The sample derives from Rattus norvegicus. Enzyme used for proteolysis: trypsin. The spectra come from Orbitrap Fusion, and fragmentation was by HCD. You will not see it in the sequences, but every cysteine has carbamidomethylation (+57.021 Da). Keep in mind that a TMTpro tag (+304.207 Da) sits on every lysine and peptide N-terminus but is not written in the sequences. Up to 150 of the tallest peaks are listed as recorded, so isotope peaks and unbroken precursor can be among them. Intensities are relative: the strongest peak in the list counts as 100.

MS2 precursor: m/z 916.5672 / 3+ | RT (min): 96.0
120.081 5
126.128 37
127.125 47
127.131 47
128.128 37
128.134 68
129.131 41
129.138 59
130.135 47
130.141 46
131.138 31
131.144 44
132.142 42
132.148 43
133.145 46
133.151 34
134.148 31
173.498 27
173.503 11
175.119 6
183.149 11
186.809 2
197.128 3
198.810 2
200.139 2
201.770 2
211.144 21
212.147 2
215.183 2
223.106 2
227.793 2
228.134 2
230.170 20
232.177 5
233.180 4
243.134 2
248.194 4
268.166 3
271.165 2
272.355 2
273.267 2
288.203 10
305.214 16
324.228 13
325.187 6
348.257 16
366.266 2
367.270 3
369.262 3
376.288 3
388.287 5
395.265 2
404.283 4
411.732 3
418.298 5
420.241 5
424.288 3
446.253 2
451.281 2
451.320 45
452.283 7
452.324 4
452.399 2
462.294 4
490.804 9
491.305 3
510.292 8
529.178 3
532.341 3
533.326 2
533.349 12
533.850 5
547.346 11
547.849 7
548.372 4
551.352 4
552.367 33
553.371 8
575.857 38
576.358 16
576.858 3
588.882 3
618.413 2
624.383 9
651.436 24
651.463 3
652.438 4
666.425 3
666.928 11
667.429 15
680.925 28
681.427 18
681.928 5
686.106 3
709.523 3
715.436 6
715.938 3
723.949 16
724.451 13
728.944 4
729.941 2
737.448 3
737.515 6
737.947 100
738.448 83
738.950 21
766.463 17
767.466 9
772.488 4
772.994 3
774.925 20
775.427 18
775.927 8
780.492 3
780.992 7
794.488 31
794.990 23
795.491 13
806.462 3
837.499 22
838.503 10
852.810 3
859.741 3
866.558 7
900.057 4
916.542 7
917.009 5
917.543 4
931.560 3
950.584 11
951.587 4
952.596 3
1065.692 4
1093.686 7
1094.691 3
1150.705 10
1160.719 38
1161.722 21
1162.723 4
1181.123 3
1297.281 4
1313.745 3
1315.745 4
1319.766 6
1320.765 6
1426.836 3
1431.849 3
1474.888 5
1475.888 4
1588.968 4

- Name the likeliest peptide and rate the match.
  KEGGLGPLNIPLLADVTK (99%)

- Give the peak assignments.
  126.13	reporter ion
127.13	reporter ion
127.13	reporter ion
128.13	reporter ion
128.13	reporter ion
129.13	reporter ion
129.14	reporter ion
130.14	reporter ion
130.14	reporter ion
131.14	reporter ion
131.14	reporter ion
132.14	reporter ion
132.15	reporter ion
133.15	reporter ion
133.15	reporter ion
134.15	reporter ion
183.15	PL-CO internal
200.14	LN-CO internal
211.14	PL internal
212.15	PL internal M+1
228.13	LN internal
268.17	LGP internal
305.21	tag ion
324.23	IPL internal
325.19	PLN internal
369.26	b(1)++
395.27	PLLA internal
451.32	y(1)
452.32	y(1) M+1
462.29	b(3)++
490.80	b(4)++
491.31	b(4)++ M+1
510.29	PLLAD internal
532.34	y(7)++
547.35	b(5)++
547.85	b(5)++ M+1
552.37	y(2)
553.37	y(2) M+1
575.86	b(6)++
576.36	b(6)++ M+1
576.86	b(6)++ M+2
624.38	b(7)++
651.44	y(3)
652.44	y(3) M+1
680.93	b(8)++
681.43	b(8)++ M+1
681.93	b(8)++ M+2
709.52	a(1)
728.94	b(9)-H2O++
737.52	b(1)
737.95	b(9)++
738.45	b(9)++ M+1
738.95	b(9)++ M+2
766.46	y(4)
767.47	y(4) M+1
794.49	b(10)++
794.99	b(10)++ M+1
795.49	b(10)++ M+2
837.50	y(5)
838.50	y(5) M+1
866.56	b(2)
950.58	y(6)
951.59	y(6) M+1
952.60	y(6) M+2
1065.69	a(5)
1093.69	b(5)
1094.69	b(5) M+1
1150.71	b(6)
1160.72	y(8)
1161.72	y(8) M+1
1162.72	y(8) M+2
1474.89	b(9)
1475.89	b(9) M+1

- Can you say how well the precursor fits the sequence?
  The theoretical m/z is 916.5666, which gives an error of +0.7 ppm.